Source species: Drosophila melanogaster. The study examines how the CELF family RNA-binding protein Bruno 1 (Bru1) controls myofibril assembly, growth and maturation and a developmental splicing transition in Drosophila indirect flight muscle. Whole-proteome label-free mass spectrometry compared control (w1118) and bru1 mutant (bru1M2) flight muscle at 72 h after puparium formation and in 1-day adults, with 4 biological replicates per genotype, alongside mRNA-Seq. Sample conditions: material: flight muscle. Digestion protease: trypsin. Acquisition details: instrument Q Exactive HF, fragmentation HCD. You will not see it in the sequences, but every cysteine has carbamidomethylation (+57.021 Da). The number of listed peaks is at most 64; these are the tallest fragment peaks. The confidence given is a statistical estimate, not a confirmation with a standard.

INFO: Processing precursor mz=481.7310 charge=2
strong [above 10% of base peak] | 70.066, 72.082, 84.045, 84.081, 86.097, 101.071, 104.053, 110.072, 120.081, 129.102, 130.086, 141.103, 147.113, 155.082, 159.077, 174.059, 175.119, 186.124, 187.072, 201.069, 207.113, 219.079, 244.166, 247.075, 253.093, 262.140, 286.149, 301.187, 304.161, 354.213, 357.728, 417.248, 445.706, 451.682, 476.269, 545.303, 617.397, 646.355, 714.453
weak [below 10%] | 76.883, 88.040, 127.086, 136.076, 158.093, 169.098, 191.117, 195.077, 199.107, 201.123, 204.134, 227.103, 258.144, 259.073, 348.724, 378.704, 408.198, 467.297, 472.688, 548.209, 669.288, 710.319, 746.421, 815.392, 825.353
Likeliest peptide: FSDHTLDK
Chance of being right: 98%
Monoisotopic mass: 961.4505 Da
Intensity explained: 36%
Bond coverage: 4 of 7
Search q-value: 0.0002
Neutral mass: 961.447 Da
Order not fixed by the main ion series: S2-H4, T5-L6
Interpreted peaks: {"147.11": "y(1)", "262.14": "y(2)", "476.27": "y(4)", "815.39": "y(7)", "408.20": "y(7)++", "129.10": "y(1)-H2O", "130.09": "y(1)-NH3", "207.11": "a(2)", "84.08": "K-NH3 immonium", "86.10": "L/I immonium", "88.04": "D immonium", "110.07": "H immonium", "120.08": "F immonium"}